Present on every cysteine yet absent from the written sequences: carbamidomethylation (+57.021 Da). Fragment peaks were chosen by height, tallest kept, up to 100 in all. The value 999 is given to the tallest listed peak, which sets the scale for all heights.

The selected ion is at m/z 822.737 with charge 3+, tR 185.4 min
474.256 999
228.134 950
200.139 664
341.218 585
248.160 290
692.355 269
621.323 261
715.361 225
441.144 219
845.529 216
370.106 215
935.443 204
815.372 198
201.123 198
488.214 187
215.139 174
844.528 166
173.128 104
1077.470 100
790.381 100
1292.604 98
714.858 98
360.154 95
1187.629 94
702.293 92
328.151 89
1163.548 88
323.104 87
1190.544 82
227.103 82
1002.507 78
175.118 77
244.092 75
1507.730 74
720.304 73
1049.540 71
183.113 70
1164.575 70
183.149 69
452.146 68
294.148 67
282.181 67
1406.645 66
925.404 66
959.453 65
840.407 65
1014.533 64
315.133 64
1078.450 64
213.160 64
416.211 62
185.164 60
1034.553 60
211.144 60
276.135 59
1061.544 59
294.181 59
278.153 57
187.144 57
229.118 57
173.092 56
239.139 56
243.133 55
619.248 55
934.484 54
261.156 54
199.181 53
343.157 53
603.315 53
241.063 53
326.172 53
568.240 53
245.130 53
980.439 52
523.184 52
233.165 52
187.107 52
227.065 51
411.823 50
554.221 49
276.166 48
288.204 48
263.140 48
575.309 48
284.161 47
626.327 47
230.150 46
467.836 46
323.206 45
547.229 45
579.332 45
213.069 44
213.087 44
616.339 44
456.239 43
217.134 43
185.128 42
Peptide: NLIPFDQMTIEDLNEAFPETK picked at isotope +1 90%
Share of listed intensity explained: 54%; Backbone bonds with an ion: 10 of 20; Protein: ATP synthase peripheral stalk subunit d, mitochondrial (ATP5PD, O75947); Position in protein: 124-144
Interpreted peaks:
- IP-CO internal, 183.149
- TI-CO internal, 187.144
- a2, 200.139
- IP internal, 211.144
- TI internal, 215.139
- PF-CO internal, 217.134
- PE internal, 227.103
- b2, 228.134
- y4-NH3^2, 229.118
- y2-H2O, 230.150
- IE internal, 243.133
- DQ internal, 244.092
- PF internal, 245.130
- y2, 248.160
- b3-H2O, 323.206
- PET internal, 328.151
- b3, 341.218
- DLN internal, 343.157
- PFD internal, 360.154
- y4-H2O, 456.239
- y4, 474.256
- PFDQ internal, 488.214
- y5-H2O, 603.315
- PFDQM internal, 619.248
- y5, 621.323
- y6, 692.355
- PFDQMT internal, 720.304
- y8, 935.443
- b8, 959.453
- y10, 1163.548
- y11, 1292.604

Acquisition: The sample derives from Homo sapiens. The sample: material: colon mucosal biopsy (sigmoid colon); clinical group: healthy; treatment: formalin-fixed paraffin-embedded; time: 30 min at room temperature before stabilization; method: label-free nanoLC-MS/MS, Q Exactive Plus, positive HCD. Peptides were produced with trypsin as the protease. Fragmentation = HCD.